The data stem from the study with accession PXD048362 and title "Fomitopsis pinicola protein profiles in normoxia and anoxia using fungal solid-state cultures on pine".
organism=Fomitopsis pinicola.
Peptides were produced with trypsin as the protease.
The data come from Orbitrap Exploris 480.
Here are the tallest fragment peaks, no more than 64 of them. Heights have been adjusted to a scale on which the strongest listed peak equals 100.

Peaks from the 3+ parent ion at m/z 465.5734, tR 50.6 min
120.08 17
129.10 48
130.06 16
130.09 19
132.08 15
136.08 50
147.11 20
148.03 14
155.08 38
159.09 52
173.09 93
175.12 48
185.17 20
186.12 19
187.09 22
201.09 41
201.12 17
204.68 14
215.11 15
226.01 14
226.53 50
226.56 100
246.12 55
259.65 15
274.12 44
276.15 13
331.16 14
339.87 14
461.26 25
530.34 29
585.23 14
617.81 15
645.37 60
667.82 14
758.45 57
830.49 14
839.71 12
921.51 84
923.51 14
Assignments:
m/z 175.12: y1
m/z 530.34: y4
m/z 645.37: y5
m/z 758.45: y6
m/z 921.51: y7
m/z 461.26: y7 2+
m/z 201.09: b2
m/z 173.09: a2
m/z 246.12: int(SW-CO)
m/z 274.12: int(SW)
m/z 136.08: imm. Y
m/z 159.09: imm. W
Ranking:
  AESWYLDINKR, 99%
Modifications: none; Formula: C63H95N17O19; Monoisotopic mass: 1393.6990 Da; Error: -0.5 ppm; Share of listed intensity explained: 52%; Bonds covered: 6 of 10; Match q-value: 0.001; Protein match: Galactokinase (FOMPIDRAFT_1021304, S8FWH7); Neutral mass: 1393.698 Da